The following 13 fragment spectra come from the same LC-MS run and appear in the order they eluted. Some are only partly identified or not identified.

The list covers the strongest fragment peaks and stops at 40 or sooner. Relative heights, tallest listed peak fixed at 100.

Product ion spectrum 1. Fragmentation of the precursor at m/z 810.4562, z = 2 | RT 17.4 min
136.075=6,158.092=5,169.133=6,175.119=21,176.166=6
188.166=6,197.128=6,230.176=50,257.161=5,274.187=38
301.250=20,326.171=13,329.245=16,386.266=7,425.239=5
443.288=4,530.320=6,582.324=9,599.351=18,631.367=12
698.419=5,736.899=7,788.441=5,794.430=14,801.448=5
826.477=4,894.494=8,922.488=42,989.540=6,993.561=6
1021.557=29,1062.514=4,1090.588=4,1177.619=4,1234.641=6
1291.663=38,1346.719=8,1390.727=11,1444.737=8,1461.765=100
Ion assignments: 136.08 -> imm. Y, 158.09 -> y1-NH3, 169.13 -> int VP-CO, 175.12 -> y1, 197.13 -> int VP, 257.16 -> y2-NH3, 274.19 -> y2, 326.17 -> int PVE, 425.24 -> int VPVE, 582.32 -> y5-NH3, 599.35 -> y5, 631.37 -> b5, 698.42 -> y6, 794.43 -> b6, 801.45 -> prec-H2O^2, 826.48 -> y7, 894.49 -> a7, 922.49 -> b7, 989.54 -> y8, 993.56 -> a8, 1021.56 -> b8, 1090.59 -> y9, 1177.62 -> y10, 1234.64 -> y11, 1291.66 -> y12, 1346.72 -> b11
Top candidate: (+229.16)-VGGSTYQVPVEVR
Assignment confidence: very strong
Organism: Escherichia coli | Precursor neutral mass: 1618.898 Da

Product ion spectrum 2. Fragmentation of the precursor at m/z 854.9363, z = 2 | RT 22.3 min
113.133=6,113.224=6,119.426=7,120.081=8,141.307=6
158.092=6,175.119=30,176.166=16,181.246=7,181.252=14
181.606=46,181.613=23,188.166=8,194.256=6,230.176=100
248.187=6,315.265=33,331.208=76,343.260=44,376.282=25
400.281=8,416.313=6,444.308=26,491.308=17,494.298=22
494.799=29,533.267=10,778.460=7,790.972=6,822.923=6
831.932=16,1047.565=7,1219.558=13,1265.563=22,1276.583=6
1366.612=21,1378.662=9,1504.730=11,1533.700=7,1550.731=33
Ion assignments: 120.08 -> imm. F, 158.09 -> y1-NH3, 175.12 -> y1, 315.27 -> a1, 331.21 -> y3, 343.26 -> b1, 416.31 -> a2, 444.31 -> b2, 533.27 -> y5, 1047.57 -> b7, 1265.56 -> y11, 1366.61 -> y12, 1378.66 -> b10
Top candidate: (+229.16)-ITPT(+27.99)FTEESDGVR
Assignment confidence: weak
Also possible: (+229.16)-ITPTFT(+27.99)EESDGVR (weak)
Organism: Escherichia coli | Precursor neutral mass: 1707.858 Da

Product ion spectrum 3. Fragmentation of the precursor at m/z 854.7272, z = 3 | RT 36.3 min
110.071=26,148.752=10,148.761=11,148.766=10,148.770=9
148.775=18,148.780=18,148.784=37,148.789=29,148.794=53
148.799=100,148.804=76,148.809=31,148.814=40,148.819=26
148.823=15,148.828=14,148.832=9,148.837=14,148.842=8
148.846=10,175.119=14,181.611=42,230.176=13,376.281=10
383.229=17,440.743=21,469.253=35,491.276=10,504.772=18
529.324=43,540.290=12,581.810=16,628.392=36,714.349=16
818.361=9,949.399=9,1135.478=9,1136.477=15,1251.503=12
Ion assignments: 110.07 -> imm. H, 175.12 -> y1, 383.23 -> b5^2, 440.74 -> b6^2, 469.25 -> b7^2, 504.77 -> b8^2, 529.32 -> b3, 540.29 -> b9^2, 581.81 -> b10-H2O^2, 628.39 -> b4, 1136.48 -> y8, 1251.50 -> y9
Top candidate: (+229.16)-IGEVHDGAATMDWMEQEQ(+0.98)ER
Assignment confidence: very weak
Also possible: (+229.16)-IGEVHDGAATMDWMEQ(+0.98)EQER (very weak); (+229.16)-IGEVHDGAATMDWMEQEQER selected as M+1 (very weak)
Precursor neutral mass: 2561.160 Da

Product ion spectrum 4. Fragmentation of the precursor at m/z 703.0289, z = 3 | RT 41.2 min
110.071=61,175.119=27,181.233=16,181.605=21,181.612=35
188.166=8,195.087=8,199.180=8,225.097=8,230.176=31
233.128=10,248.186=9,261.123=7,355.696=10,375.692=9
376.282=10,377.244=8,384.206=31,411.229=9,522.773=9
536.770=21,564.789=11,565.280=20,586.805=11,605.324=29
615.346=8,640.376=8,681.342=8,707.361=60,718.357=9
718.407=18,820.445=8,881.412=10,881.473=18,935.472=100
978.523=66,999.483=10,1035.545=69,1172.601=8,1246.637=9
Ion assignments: 110.07 -> imm. H, 175.12 -> y1, 195.09 -> int HG, 233.13 -> int PY-CO, 261.12 -> int PY, 377.24 -> b1, 536.77 -> b7^2, 565.28 -> b8^2, 586.81 -> y10^2, 605.32 -> y5, 707.36 -> b4, 718.41 -> y6, 820.45 -> b5, 881.47 -> y7, 935.47 -> b6, 978.52 -> y8, 1035.55 -> y9, 1172.60 -> y10
Top candidate: (+229.16)-FTNDLDHGPYISETLR
Assignment confidence: very strong
Organism: Escherichia coli | Precursor neutral mass: 2106.065 Da

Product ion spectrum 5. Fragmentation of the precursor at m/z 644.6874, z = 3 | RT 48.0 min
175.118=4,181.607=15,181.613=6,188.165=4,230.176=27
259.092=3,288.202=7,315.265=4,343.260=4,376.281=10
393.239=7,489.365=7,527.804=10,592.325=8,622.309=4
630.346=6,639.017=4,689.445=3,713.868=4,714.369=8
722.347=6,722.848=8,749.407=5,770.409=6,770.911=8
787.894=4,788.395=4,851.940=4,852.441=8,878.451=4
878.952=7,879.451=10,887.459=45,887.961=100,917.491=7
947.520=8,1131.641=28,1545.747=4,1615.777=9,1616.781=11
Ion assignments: 376.28 -> y1, 393.24 -> b1, 489.37 -> y2, 527.80 -> y7^2, 592.33 -> y8^2, 639.02 -> prec-NH3^3, 689.45 -> y4, 713.87 -> y11^2, 749.41 -> b5, 770.41 -> y12^2, 770.91 -> y12^2 isotope, 878.45 -> b6
Top candidate: (+229.16)-YLGGEELTEAEIK(+229.16) plus a sodium ion in place of a proton (+21.982 Da), site not determined
Assignment confidence: strong
Organism: Escherichia coli | Precursor neutral mass: 1931.040 Da

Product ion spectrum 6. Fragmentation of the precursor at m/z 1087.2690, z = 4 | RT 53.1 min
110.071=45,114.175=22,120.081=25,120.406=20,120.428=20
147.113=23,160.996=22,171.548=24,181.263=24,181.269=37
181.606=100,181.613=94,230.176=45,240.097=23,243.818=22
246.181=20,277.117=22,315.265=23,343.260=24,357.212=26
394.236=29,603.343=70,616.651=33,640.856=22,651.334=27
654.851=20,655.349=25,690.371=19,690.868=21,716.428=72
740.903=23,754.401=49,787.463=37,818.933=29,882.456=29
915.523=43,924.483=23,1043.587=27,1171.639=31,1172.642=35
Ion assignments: 110.07 -> imm. H, 120.08 -> imm. F, 277.12 -> int EF, 315.27 -> a1, 343.26 -> b1, 603.34 -> b3, 654.85 -> b9^2, 655.35 -> b9^2 isotope, 690.37 -> b10^2, 690.87 -> b10^2 isotope, 716.43 -> b4, 754.40 -> b11^2, 787.46 -> b5, 882.46 -> b13^2, 915.52 -> b6, 924.48 -> b14-NH3^2, 1043.59 -> b7, 1171.64 -> b8, 1172.64 -> b8 isotope
Top candidate: (+229.16)-LMEIAQQQHAQQQTAGADASANNAK(+229.16)DDDVVDAEFEE
Assignment confidence: strong
Organism: Escherichia coli | Precursor neutral mass: 4345.047 Da

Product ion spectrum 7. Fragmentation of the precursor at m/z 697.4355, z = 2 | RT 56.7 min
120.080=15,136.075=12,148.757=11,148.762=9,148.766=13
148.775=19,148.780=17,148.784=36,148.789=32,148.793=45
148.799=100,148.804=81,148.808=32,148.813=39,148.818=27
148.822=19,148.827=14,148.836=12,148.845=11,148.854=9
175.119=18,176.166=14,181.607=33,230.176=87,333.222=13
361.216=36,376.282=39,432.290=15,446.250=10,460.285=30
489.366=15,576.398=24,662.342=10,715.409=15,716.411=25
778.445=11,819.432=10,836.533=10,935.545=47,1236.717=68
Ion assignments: none made
Top candidate: none found
Precursor neutral mass: 1392.856 Da

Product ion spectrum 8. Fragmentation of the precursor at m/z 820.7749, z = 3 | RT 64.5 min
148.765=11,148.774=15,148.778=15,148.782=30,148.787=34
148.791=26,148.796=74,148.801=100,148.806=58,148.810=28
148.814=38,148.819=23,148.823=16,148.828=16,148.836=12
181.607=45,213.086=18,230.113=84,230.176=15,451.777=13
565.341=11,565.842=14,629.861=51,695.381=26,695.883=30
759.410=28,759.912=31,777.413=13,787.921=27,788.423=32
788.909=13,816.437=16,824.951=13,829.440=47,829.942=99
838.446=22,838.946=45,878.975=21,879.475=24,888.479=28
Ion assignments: 213.09 -> y2-NH3, 230.11 -> y2, 451.78 -> b4^2, 565.34 -> b6^2, 565.84 -> b6^2 isotope, 629.86 -> b7^2, 695.38 -> b8^2, 695.88 -> b8^2 isotope, 759.41 -> b9^2, 759.91 -> b9^2 isotope, 787.92 -> b10^2, 788.42 -> b10^2 isotope, 829.44 -> b11-H2O^2, 838.45 -> b11^2, 878.98 -> b12-H2O^2, 879.48 -> b12-NH3^2
Top candidate: (+229.16)-AK(+229.16)EDNIEMQGTVLETLPN
Assignment confidence: strong
Organism: Escherichia coli | Precursor neutral mass: 2459.303 Da

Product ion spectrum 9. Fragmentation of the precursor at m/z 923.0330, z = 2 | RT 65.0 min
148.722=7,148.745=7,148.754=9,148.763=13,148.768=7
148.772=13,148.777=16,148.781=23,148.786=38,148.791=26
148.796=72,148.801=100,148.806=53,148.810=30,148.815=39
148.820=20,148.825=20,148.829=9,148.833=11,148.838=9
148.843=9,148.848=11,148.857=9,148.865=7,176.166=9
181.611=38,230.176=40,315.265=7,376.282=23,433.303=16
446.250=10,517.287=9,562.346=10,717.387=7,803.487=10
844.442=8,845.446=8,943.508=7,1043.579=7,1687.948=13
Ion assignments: 376.28 -> y1, 433.30 -> y2, 446.25 -> b2, 517.29 -> b3, 562.35 -> y3, 803.49 -> y6, 844.44 -> b6, 943.51 -> b7
Top candidate: (+229.16)-TDAAQQVVAAVEGK(+229.16)
Assignment confidence: strong
Organism: Escherichia coli | Precursor neutral mass: 1844.051 Da

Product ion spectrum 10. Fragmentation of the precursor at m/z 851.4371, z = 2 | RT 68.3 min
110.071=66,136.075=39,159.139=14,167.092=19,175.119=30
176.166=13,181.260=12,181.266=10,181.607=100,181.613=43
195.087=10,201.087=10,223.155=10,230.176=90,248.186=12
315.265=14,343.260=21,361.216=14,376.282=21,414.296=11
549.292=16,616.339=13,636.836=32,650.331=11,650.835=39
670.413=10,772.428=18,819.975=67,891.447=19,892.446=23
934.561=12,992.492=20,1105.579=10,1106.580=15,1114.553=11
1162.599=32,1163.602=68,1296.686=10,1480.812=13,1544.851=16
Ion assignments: 110.07 -> imm. H, 201.09 -> y2-H2O, 549.29 -> b3, 650.33 -> b11^2, 891.45 -> b7, 992.49 -> b8, 1105.58 -> b9, 1162.60 -> b10
Top candidate: (+229.16)-FGDVGADTLGHIAEA
Assignment confidence: moderate
Precursor neutral mass: 1700.860 Da

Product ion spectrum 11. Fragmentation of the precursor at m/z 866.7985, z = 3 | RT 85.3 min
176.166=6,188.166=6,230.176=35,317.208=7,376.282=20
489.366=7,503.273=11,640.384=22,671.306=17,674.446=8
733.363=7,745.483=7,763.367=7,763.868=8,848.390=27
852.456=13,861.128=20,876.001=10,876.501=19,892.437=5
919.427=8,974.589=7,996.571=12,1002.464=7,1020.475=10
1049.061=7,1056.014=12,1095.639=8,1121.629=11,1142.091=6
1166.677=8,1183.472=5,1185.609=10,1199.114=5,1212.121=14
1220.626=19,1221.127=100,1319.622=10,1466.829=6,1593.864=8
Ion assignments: none made
Top candidate: unidentified
Precursor neutral mass: 2597.374 Da

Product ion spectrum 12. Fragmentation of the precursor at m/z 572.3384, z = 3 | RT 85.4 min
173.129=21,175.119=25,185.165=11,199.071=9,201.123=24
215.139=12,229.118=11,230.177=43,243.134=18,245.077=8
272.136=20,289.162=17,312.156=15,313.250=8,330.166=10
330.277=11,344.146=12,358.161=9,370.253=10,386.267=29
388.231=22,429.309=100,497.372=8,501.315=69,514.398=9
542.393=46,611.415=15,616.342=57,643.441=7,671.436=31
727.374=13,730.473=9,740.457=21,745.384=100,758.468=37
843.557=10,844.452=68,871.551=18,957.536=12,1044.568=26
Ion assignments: 173.13 -> int SL-CO, 175.12 -> y1, 201.12 -> int SL, 215.14 -> int LE-CO, 229.12 -> int VE, 243.13 -> int LE, 245.08 -> int ED, 272.14 -> y2-NH3, 289.16 -> y2, 312.16 -> int LES-H2O, 330.17 -> int LES, 344.15 -> int VED, 358.16 -> int EDL, 388.23 -> y3, 501.32 -> y4, 616.34 -> y5, 671.44 -> b4, 727.37 -> y6-H2O, 740.46 -> b5-H2O, 745.38 -> y6, 758.47 -> b5, 843.56 -> a6, 844.45 -> y7, 871.55 -> b6, 957.54 -> y8, 1044.57 -> y9
Top candidate: AK(+229.16)LESLVEDLVNR
Assignment confidence: very strong
Organism: Escherichia coli | Precursor neutral mass: 1713.993 Da

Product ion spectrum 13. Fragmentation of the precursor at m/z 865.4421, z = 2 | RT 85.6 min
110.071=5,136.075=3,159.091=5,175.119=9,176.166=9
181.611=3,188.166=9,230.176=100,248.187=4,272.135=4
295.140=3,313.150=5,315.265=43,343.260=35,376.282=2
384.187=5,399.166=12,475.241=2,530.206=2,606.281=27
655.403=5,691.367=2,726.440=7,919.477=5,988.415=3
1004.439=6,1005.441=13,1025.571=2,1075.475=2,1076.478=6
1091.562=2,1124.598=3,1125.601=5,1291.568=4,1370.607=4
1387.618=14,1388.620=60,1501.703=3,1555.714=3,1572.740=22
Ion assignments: 159.09 -> imm. W, 175.12 -> y1, 272.14 -> y2-NH3, 295.14 -> int PSQ-H2O, 313.15 -> int PSQ, 384.19 -> int PSQA, 399.17 -> int PWD, 475.24 -> y3, 530.21 -> int PWDM, 606.28 -> y4, 655.40 -> b4, 726.44 -> b5, 1004.44 -> y7, 1075.48 -> y8, 1124.60 -> b8, 1387.62 -> y11
Top candidate: (+229.16)-IPSQAPWDMWNR
Assignment confidence: very strong
Organism: Escherichia coli | Precursor neutral mass: 1728.870 Da

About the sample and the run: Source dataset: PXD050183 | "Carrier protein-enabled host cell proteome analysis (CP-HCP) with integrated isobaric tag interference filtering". Origin (species): Escherichia coli. Conditions of this sample: strain: DH5-alpha; material: cell lysate digest; medium: LB broth. Cleavage enzyme: trypsin. Acquisition: HCD on Orbitrap Fusion.